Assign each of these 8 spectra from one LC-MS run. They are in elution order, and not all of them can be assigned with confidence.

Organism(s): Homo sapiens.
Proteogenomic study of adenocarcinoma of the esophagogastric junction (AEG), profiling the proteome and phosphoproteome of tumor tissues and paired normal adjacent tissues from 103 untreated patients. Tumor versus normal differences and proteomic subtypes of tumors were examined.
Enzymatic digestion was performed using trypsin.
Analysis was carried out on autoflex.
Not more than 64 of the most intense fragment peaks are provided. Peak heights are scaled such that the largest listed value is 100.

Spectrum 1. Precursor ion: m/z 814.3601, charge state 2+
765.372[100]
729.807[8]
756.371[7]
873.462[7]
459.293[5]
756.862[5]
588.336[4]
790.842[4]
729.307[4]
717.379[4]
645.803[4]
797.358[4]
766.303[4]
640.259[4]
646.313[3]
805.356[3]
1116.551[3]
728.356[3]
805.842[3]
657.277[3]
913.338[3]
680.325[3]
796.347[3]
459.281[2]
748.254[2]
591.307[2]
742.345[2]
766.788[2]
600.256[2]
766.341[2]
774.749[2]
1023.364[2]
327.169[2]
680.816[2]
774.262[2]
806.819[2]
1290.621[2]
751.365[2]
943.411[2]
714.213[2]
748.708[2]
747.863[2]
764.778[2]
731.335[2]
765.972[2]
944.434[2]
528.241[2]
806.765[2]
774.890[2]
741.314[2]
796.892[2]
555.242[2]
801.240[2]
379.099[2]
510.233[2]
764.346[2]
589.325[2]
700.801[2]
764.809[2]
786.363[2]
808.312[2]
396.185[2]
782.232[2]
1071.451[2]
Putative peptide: GIS[Phospho]SSNEGVEEPSKK (95%)
Calculated monoisotopic mass: 1626.7138 Da
Precursor error: -5.0 ppm
Explained intensity: 57%
Protein's organism: Homo sapiens
Marked peaks:
765.372[100] (p-H3PO4^2)
729.807[8] (?)
756.371[7] (?)
873.462[7] (y8)
459.293[5] (y4)
756.862[5] (?)
588.336[4] (y5)
790.842[4] (?)
729.307[4] (y13^2)
717.379[4] (y6)
645.803[4] (y12^2)
797.358[4] (?)
766.303[4] (?)
640.259[4] (?)
646.313[3] (?)
805.356[3] (p-H2O^2)
1116.551[3] (y10)
728.356[3] (?)
805.842[3] (p-NH3^2)
657.277[3] (b7-H3PO4)
913.338[3] (?)
680.325[3] (y13-H3PO4^2)
796.347[3] (?)
459.281[2] (?)
748.254[2] (?)
591.307[2] (?)
742.345[2] (?)
766.788[2] (?)
600.256[2] (?)
766.341[2] (?)
774.749[2] (?)
1023.364[2] (b10-NH3)
327.169[2] (b4-H3PO4)
680.816[2] (?)
774.262[2] (?)
806.819[2] (?)
1290.621[2] (y12)
751.365[2] (?)
943.411[2] (?)
714.213[2] (?)
748.708[2] (?)
747.863[2] (?)
764.778[2] (?)
731.335[2] (?)
765.972[2] (?)
944.434[2] (?)
528.241[2] (b6-H3PO4)
806.765[2] (?)
774.890[2] (?)
741.314[2] (b14^2)
796.892[2] (?)
555.242[2] (?)
801.240[2] (?)
379.099[2] (?)
510.233[2] (?)
764.346[2] (?)
589.325[2] (?)
700.801[2] (?)
764.809[2] (?)
786.363[2] (?)
808.312[2] (?)
396.185[2] (?)
782.232[2] (?)
1071.451[2] (b11-H3PO4)

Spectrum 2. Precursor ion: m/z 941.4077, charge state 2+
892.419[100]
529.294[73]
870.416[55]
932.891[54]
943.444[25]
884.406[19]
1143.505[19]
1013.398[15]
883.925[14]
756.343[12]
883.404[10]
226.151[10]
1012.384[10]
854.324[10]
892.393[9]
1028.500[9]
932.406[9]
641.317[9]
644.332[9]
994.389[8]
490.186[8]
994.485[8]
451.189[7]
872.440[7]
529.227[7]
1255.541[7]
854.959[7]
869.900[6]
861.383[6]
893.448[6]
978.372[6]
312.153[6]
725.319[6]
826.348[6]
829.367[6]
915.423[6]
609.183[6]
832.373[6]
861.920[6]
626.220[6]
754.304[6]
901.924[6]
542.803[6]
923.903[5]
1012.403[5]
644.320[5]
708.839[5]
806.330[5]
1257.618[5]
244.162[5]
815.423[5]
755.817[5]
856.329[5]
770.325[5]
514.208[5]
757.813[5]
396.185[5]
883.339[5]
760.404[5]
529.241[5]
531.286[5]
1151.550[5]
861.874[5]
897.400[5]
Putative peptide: KNS[Phospho]TDLDSAPEDPTSPK (55%); or KNST[Phospho]DLDSAPEDPTSPK (35%)
The peaks do not settle the modification site.
Protein's organism: Homo sapiens
Marked peaks (best match):
892.419[100] (p-H3PO4^2)
529.294[73] (y5)
870.416[55] (y8)
932.891[54] (p-NH3^2)
943.444[25] (?)
884.406[19] (?)
1143.505[19] (y11)
1013.398[15] (?)
883.925[14] (?)
756.343[12] (b7-H3PO4)
883.404[10] (?)
226.151[10] (y2-H2O)
1012.384[10] (?)
854.324[10] (b7)
892.393[9] (?)
1028.500[9] (y10)
932.406[9] (p-H2O^2)
641.317[9] (b6-H3PO4)
644.332[9] (?)
994.389[8] (b9-H2O)
490.186[8] (?)
994.485[8] (?)
451.189[7] (?)
872.440[7] (?)
529.227[7] (?)
1255.541[7] (b12-H3PO4)
854.959[7] (?)
869.900[6] (?)
861.383[6] (?)
893.448[6] (?)
978.372[6] (?)
312.153[6] (?)
725.319[6] (?)
826.348[6] (?)
829.367[6] (?)
915.423[6] (?)
609.183[6] (b5-NH3)
832.373[6] (?)
861.920[6] (?)
626.220[6] (b5)
754.304[6] (?)
901.924[6] (?)
542.803[6] (?)
923.903[5] (?)
1012.403[5] (b9)
644.320[5] (y6)
708.839[5] (?)
806.330[5] (?)
1257.618[5] (?)
244.162[5] (y2)
815.423[5] (?)
755.817[5] (?)
856.329[5] (?)
770.325[5] (?)
514.208[5] (?)
757.813[5] (?)
396.185[5] (?)
883.339[5] (?)
760.404[5] (?)
529.241[5] (?)
531.286[5] (?)
1151.550[5] (?)
861.874[5] (?)
897.400[5] (?)

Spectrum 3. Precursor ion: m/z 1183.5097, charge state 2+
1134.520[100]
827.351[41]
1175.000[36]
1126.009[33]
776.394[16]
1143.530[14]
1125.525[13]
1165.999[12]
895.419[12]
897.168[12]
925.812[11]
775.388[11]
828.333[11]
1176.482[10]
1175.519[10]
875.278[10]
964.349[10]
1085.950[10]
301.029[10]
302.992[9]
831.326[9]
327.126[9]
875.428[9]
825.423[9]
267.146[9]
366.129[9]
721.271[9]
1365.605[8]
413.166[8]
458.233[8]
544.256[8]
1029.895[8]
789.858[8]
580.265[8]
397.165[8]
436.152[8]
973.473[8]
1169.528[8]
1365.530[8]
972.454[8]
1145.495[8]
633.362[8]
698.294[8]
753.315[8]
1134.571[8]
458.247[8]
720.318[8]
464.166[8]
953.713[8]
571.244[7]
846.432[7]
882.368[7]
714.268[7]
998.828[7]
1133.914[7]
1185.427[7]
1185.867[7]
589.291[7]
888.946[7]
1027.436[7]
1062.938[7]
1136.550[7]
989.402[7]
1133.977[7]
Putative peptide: GPSAAGEQEPDKES[Phospho]GASVDEVAR (90%)
Calculated monoisotopic mass: 2365.0071 Da
Precursor error: -0.9 ppm
Explained intensity: 32%
Protein's organism: Homo sapiens
Marked peaks:
1134.520[100] (p-H3PO4^2)
827.351[41] (b9)
1175.000[36] (p-NH3^2)
1126.009[33] (?)
776.394[16] (?)
1143.530[14] (?)
1125.525[13] (?)
1165.999[12] (?)
895.419[12] (?)
897.168[12] (?)
925.812[11] (?)
775.388[11] (y7)
828.333[11] (?)
1176.482[10] (?)
1175.519[10] (?)
875.278[10] (?)
964.349[10] (?)
1085.950[10] (?)
301.029[10] (?)
302.992[9] (?)
831.326[9] (b17-NH3^2)
327.126[9] (?)
875.428[9] (?)
825.423[9] (?)
267.146[9] (?)
366.129[9] (?)
721.271[9] (?)
1365.605[8] (b14-H3PO4)
413.166[8] (?)
458.233[8] (?)
544.256[8] (?)
1029.895[8] (?)
789.858[8] (?)
580.265[8] (?)
397.165[8] (?)
436.152[8] (?)
973.473[8] (?)
1169.528[8] (?)
1365.530[8] (?)
972.454[8] (?)
1145.495[8] (?)
633.362[8] (?)
698.294[8] (?)
753.315[8] (?)
1134.571[8] (?)
458.247[8] (?)
720.318[8] (?)
464.166[8] (?)
953.713[8] (?)
571.244[7] (?)
846.432[7] (y8)
882.368[7] (?)
714.268[7] (?)
998.828[7] (?)
1133.914[7] (?)
1185.427[7] (?)
1185.867[7] (?)
589.291[7] (y5)
888.946[7] (?)
1027.436[7] (y19^2)
1062.938[7] (y20^2)
1136.550[7] (?)
989.402[7] (?)
1133.977[7] (?)

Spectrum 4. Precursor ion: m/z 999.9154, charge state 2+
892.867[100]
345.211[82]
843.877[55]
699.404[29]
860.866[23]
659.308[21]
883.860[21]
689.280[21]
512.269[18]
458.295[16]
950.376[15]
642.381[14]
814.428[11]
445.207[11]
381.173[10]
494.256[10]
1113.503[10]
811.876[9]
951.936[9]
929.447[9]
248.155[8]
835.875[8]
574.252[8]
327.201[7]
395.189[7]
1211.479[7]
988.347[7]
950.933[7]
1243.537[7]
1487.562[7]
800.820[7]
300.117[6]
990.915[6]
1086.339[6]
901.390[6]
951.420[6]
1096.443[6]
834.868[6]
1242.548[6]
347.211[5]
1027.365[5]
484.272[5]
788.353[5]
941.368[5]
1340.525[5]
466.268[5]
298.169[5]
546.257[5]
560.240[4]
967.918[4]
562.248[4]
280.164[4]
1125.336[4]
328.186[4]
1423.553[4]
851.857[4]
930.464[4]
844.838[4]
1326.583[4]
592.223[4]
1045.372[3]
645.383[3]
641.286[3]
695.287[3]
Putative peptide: VDPSLM[Oxidation]EDS[Phospho]DDGPSLPTK (99%)
Calculated monoisotopic mass: 1997.8177 Da
Precursor error: -0.7 ppm
Explained intensity: 81%
Protein's organism: Homo sapiens
Marked peaks:
892.867[100] (y16^2)
345.211[82] (y3)
843.877[55] (y16-H3PO4^2)
699.404[29] (y7)
860.866[23] (y16-CH4SO^2)
659.308[21] (b6)
883.860[21] (y16-H2O^2)
689.280[21] (PSLM[Oxidation]ED internal)
512.269[18] (b5)
458.295[16] (y4)
950.376[15] (y17^2)
642.381[14] (y6)
814.428[11] (y8)
445.207[11] (PSLM[Oxidation] internal)
381.173[10] (b4-H2O)
494.256[10] (b5-H2O)
1113.503[10] (y11-H3PO4)
811.876[9] (?)
951.936[9] (?)
929.447[9] (y9)
248.155[8] (?)
835.875[8] (?)
574.252[8] (PSLM[Oxidation]E internal)
327.201[7] (y3-H2O)
395.189[7] (?)
1211.479[7] (y11)
988.347[7] (?)
950.933[7] (p-H3PO4^2)
1243.537[7] (?)
1487.562[7] (y13)
800.820[7] (y14^2)
300.117[6] (DPS internal)
990.915[6] (p-H2O^2)
1086.339[6] (?)
901.390[6] (y17-H3PO4^2)
951.420[6] (?)
1096.443[6] (y10)
834.868[6] (?)
1242.548[6] (y12-H3PO4)
347.211[5] (?)
1027.365[5] (?)
484.272[5] (a5)
788.353[5] (b7)
941.368[5] (y17-H2O^2)
1340.525[5] (y12)
466.268[5] (?)
298.169[5] (?)
546.257[5] (?)
560.240[4] (?)
967.918[4] (p-CH4SO^2)
562.248[4] (?)
280.164[4] (?)
1125.336[4] (?)
328.186[4] (y3-NH3)
1423.553[4] (y13-CH4SO)
851.857[4] (?)
930.464[4] (?)
844.838[4] (?)
1326.583[4] (?)
592.223[4] (?)
1045.372[3] (?)
645.383[3] (?)
641.286[3] (b6-H2O)
695.287[3] (y13-H3PO4^2)

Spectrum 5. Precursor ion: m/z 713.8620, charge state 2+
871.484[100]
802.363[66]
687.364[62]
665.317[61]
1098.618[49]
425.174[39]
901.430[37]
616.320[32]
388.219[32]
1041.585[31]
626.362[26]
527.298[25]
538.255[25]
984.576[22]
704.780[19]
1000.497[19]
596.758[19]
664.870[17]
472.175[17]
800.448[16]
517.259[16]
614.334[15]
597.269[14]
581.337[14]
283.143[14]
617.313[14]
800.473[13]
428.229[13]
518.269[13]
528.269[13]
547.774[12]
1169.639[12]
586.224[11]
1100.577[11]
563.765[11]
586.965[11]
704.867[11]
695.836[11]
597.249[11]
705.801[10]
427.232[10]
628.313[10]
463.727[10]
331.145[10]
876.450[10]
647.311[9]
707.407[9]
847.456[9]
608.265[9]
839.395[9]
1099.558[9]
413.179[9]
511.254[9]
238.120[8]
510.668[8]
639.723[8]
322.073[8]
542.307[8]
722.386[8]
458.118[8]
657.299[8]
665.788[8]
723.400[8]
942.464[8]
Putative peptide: EAGAGGLAIAVEGPSK (90%)
Calculated monoisotopic mass: 1425.7464 Da
Precursor error: -25.9 ppm
Explained intensity: 39%
Protein's organism: Homo sapiens
Marked peaks:
871.484[100] (y9)
802.363[66] (?)
687.364[62] (y7)
665.317[61] (?)
1098.618[49] (y12)
425.174[39] (b6-H2O)
901.430[37] (?)
616.320[32] (y6)
388.219[32] (y4)
1041.585[31] (y11)
626.362[26] (?)
527.298[25] (?)
538.255[25] (b7-H2O)
984.576[22] (y10)
704.780[19] (?)
1000.497[19] (?)
596.758[19] (?)
664.870[17] (?)
472.175[17] (?)
800.448[16] (y8)
517.259[16] (y5)
614.334[15] (?)
597.269[14] (?)
581.337[14] (?)
283.143[14] (?)
617.313[14] (?)
800.473[13] (?)
428.229[13] (?)
518.269[13] (?)
528.269[13] (?)
547.774[12] (?)
1169.639[12] (y13)
586.224[11] (?)
1100.577[11] (?)
563.765[11] (?)
586.965[11] (?)
704.867[11] (p-H2O^2)
695.836[11] (?)
597.249[11] (?)
705.801[10] (?)
427.232[10] (?)
628.313[10] (?)
463.727[10] (?)
331.145[10] (?)
876.450[10] (?)
647.311[9] (?)
707.407[9] (?)
847.456[9] (?)
608.265[9] (?)
839.395[9] (?)
1099.558[9] (?)
413.179[9] (?)
511.254[9] (?)
238.120[8] (?)
510.668[8] (?)
639.723[8] (?)
322.073[8] (?)
542.307[8] (?)
722.386[8] (b9-H2O)
458.118[8] (?)
657.299[8] (?)
665.788[8] (?)
723.400[8] (?)
942.464[8] (?)

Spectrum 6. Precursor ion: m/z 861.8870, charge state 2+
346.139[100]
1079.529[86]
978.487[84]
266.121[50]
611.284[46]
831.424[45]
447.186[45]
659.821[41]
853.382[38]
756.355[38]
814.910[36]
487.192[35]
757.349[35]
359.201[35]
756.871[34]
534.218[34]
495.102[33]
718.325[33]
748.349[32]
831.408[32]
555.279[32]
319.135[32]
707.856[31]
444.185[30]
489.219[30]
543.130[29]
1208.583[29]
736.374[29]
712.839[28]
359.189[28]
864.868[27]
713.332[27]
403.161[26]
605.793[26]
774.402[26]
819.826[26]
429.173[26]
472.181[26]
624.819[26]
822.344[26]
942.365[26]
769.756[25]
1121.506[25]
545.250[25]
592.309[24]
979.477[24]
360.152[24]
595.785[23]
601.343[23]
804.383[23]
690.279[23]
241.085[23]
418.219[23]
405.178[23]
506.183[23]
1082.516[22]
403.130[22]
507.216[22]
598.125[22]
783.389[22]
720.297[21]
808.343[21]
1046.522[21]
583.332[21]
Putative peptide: ISS[Phospho]FETFGSSQLPDK (90%); or IS[Phospho]SFETFGSSQLPDK (10%)
The peaks do not settle the modification site.
Calculated monoisotopic mass: 1721.7549 Da
Precursor error: +2.6 ppm
Explained intensity: 22%
Protein's organism: Homo sapiens
Marked peaks (best match):
346.139[100] (?)
1079.529[86] (y10)
978.487[84] (y9)
266.121[50] (?)
611.284[46] (?)
831.424[45] (y8)
447.186[45] (?)
659.821[41] (?)
853.382[38] (p-NH3^2)
756.355[38] (y14-H3PO4^2)
814.910[36] (?)
487.192[35] (?)
757.349[35] (?)
359.201[35] (?)
756.871[34] (?)
534.218[34] (?)
495.102[33] (?)
718.325[33] (?)
748.349[32] (?)
831.408[32] (?)
555.279[32] (?)
319.135[32] (?)
707.856[31] (?)
444.185[30] (?)
489.219[30] (?)
543.130[29] (?)
1208.583[29] (y11)
736.374[29] (?)
712.839[28] (y13-H3PO4^2)
359.189[28] (y3)
864.868[27] (?)
713.332[27] (?)
403.161[26] (?)
605.793[26] (?)
774.402[26] (y7)
819.826[26] (?)
429.173[26] (?)
472.181[26] (?)
624.819[26] (?)
822.344[26] (?)
942.365[26] (?)
769.756[25] (?)
1121.506[25] (?)
545.250[25] (?)
592.309[24] (?)
979.477[24] (?)
360.152[24] (GSSQ internal)
595.785[23] (y11-H2O^2)
601.343[23] (?)
804.383[23] (?)
690.279[23] (?)
241.085[23] (?)
418.219[23] (?)
405.178[23] (?)
506.183[23] (?)
1082.516[22] (?)
403.130[22] (?)
507.216[22] (?)
598.125[22] (?)
783.389[22] (?)
720.297[21] (?)
808.343[21] (?)
1046.522[21] (?)
583.332[21] (?)

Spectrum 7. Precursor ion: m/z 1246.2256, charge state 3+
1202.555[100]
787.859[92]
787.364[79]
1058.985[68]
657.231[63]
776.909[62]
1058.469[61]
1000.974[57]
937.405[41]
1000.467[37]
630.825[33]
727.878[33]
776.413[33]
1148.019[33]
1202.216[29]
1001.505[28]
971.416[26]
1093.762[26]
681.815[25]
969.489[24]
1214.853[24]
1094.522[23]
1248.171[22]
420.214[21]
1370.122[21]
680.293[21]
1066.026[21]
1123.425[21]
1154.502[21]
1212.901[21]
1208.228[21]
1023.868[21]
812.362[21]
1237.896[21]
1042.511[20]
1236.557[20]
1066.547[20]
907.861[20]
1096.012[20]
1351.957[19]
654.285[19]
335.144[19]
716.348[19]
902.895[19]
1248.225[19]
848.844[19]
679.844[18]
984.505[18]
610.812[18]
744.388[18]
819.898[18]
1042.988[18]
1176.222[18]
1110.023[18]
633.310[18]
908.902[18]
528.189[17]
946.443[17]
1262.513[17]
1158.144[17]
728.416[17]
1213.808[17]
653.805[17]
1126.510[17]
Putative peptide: TLGS[Phospho]QSFNTSDSAM[Oxidation]LTPPSS[Phospho]PPPPPPPGEEPATLR (15%); or TLGSQS[Phospho]FNTSDSAM[Oxidation]LTPPSS[Phospho]PPPPPPPGEEPATLR (15%); or T[Phospho]LGSQSFNTSDSAM[Oxidation]LTPPSS[Phospho]PPPPPPPGEEPATLR (5%)
The peaks do not settle the modification site.
Marked peaks (best match):
1202.555[100] (?)
787.859[92] (?)
787.364[79] (?)
1058.985[68] (?)
657.231[63] (?)
776.909[62] (?)
1058.469[61] (?)
1000.974[57] (y19^2 isotope)
937.405[41] (?)
1000.467[37] (y19^2)
630.825[33] (y12^2)
727.878[33] (y14^2)
776.413[33] (?)
1148.019[33] (?)
1202.216[29] (?)
1001.505[28] (?)
971.416[26] (?)
1093.762[26] (?)
681.815[25] (?)
969.489[24] (y9)
1214.853[24] (?)
1094.522[23] (?)
1248.171[22] (?)
420.214[21] (?)
1370.122[21] (?)
680.293[21] (?)
1066.026[21] (?)
1123.425[21] (?)
1154.502[21] (?)
1212.901[21] (?)
1208.228[21] (?)
1023.868[21] (?)
812.362[21] (?)
1237.896[21] (?)
1042.511[20] (?)
1236.557[20] (?)
1066.547[20] (y10)
907.861[20] (?)
1096.012[20] (?)
1351.957[19] (?)
654.285[19] (?)
335.144[19] (?)
716.348[19] (?)
902.895[19] (?)
1248.225[19] (?)
848.844[19] (?)
679.844[18] (?)
984.505[18] (?)
610.812[18] (?)
744.388[18] (?)
819.898[18] (?)
1042.988[18] (?)
1176.222[18] (?)
1110.023[18] (?)
633.310[18] (?)
908.902[18] (?)
528.189[17] (?)
946.443[17] (?)
1262.513[17] (?)
1158.144[17] (?)
728.416[17] (?)
1213.808[17] (?)
653.805[17] (?)
1126.510[17] (?)

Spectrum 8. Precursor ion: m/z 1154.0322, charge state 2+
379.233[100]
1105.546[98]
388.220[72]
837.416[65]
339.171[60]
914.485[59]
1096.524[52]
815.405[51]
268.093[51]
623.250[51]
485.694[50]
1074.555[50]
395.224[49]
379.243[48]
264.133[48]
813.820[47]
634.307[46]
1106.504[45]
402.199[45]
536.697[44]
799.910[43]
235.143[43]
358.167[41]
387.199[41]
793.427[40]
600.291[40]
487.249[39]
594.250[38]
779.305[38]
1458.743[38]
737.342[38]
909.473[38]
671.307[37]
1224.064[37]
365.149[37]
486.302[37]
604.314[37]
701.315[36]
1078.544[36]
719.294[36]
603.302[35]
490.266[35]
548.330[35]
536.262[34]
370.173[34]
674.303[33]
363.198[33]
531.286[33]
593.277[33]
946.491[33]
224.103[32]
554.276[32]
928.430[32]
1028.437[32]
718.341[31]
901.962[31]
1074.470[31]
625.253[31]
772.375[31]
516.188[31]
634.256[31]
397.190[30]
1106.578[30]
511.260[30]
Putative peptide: [Gln->pyro-Glu]-QLS[Phospho]LEGSGLGVEDLKDNTPSGK (80%); or [Gln->pyro-Glu]-QLSLEGS[Phospho]GLGVEDLKDNTPSGK (5%)
The peaks do not settle the modification site.
Protein's organism: Homo sapiens
Marked peaks (best match):
379.233[100] (?)
1105.546[98] (?)
388.220[72] (y4)
837.416[65] (y17^2)
339.171[60] (?)
914.485[59] (?)
1096.524[52] (?)
815.405[51] (?)
268.093[51] (?)
623.250[51] (?)
485.694[50] (?)
1074.555[50] (y10)
395.224[49] (?)
379.243[48] (?)
264.133[48] (?)
813.820[47] (?)
634.307[46] (?)
1106.504[45] (?)
402.199[45] (?)
536.697[44] (?)
799.910[43] (y16-H2O^2)
235.143[43] (?)
358.167[41] (?)
387.199[41] (?)
793.427[40] (?)
600.291[40] (?)
487.249[39] (?)
594.250[38] (?)
779.305[38] (?)
1458.743[38] (?)
737.342[38] (b8-H3PO4)
909.473[38] (?)
671.307[37] (?)
1224.064[37] (?)
365.149[37] (?)
486.302[37] (?)
604.314[37] (?)
701.315[36] (y7-NH3)
1078.544[36] (?)
719.294[36] (?)
603.302[35] (y6)
490.266[35] (?)
548.330[35] (?)
536.262[34] (b5-H3PO4)
370.173[34] (?)
674.303[33] (?)
363.198[33] (?)
531.286[33] (?)
593.277[33] (?)
946.491[33] (?)
224.103[32] (?)
554.276[32] (?)
928.430[32] (?)
1028.437[32] (?)
718.341[31] (y7)
901.962[31] (?)
1074.470[31] (?)
625.253[31] (?)
772.375[31] (?)
516.188[31] (?)
634.256[31] (b5)
397.190[30] (?)
1106.578[30] (?)
511.260[30] (?)